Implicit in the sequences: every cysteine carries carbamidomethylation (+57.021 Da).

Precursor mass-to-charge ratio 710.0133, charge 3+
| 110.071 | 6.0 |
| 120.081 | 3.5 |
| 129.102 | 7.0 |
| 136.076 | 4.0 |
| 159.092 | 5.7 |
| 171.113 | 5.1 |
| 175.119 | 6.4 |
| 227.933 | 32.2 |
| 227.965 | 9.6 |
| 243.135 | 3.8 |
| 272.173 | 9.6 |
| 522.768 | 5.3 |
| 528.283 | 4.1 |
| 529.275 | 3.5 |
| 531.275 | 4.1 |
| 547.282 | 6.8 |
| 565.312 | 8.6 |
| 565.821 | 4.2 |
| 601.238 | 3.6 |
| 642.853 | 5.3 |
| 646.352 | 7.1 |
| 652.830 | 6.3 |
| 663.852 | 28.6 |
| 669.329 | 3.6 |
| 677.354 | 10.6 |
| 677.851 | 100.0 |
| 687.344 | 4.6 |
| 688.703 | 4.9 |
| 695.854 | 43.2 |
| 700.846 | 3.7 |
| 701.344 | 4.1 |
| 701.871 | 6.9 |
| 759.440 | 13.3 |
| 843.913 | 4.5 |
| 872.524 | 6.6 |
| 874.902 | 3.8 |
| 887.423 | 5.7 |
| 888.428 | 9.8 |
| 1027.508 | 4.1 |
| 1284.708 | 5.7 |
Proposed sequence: QDPTASEDPEWILVEKDR
Est. probability: 90%
Modified residues: none; Chemical formula: C92H142N24O34; Mass error: +2.8 ppm; Bonds covered: 7 of 17
Assigned peaks: 159.092 -> imm. W | 175.119 -> y1 | 529.275 -> y4-H2O | 547.282 -> y4 | 642.853 -> y10(2+) | 646.352 -> y5 | 759.440 -> y6 | 843.913 -> y14(2+) | 872.524 -> y7 | 1284.708 -> y10

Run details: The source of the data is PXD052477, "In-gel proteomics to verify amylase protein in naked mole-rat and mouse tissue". Organisms in this study: Mus musculus and Heterocephalus glaber. Sample conditions: extract: in-gel tryptic digest. Peptides were produced with trypsin as the protease. Precursors were fragmented using HCD; instrument: Orbitrap Exploris 480.